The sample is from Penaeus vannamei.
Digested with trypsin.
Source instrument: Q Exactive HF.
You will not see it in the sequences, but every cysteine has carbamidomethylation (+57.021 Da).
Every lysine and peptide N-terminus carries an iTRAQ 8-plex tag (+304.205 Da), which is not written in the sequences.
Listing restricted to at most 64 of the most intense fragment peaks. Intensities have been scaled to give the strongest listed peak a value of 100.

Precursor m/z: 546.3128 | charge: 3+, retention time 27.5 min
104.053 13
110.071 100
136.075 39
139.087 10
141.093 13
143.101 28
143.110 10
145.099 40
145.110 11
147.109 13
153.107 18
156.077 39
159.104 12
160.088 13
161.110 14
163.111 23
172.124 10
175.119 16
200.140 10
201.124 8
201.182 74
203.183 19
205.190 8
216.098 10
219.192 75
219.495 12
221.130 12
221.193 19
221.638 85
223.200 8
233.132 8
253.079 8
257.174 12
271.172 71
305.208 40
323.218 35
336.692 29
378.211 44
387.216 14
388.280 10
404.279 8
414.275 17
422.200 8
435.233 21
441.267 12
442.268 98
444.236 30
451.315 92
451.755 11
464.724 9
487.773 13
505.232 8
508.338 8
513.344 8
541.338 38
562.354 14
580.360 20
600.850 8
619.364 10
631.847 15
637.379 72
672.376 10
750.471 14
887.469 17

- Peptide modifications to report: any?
  No, none.

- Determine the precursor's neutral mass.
  1635.917 Da, calculated as (m/z − 1.00728) × 3.

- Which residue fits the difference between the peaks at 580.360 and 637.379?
  They sit 57.019 apart, and that matches glycine (G) (residue mass 57.021).

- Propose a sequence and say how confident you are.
  HVMTNLGEK
Conf.: almost certain
Also possible: nothing close

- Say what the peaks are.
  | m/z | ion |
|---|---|
| 451.32 | y1 |
| 580.36 | y2 |
| 637.38 | y3 |
| 442.27 | b1 |
| 221.64 | b1++ |
| 541.34 | b2 |
| 271.17 | b2++ |
| 672.38 | b3 |
| 336.69 | b3++ |
| 387.22 | b4++ |
| 887.47 | b5 |
| 444.24 | b5++ |
| 619.36 | y3-H2O |
| 378.21 | b4-H2O++ |
| 435.23 | b5-H2O++ |
| 414.28 | a1 |
| 513.34 | a2 |
| 216.10 | int(TN) |
| 104.05 | immonium M |
| 110.07 | immonium H |

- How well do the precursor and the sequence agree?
  The m/z should be 546.3149 in theory, so the error is -3.8 ppm.

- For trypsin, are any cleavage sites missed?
  Zero.

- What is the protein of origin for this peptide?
  Calmodulin B (CaM, G0YVG2), residues 108 to 116; number of other genes with the same peptide: 1.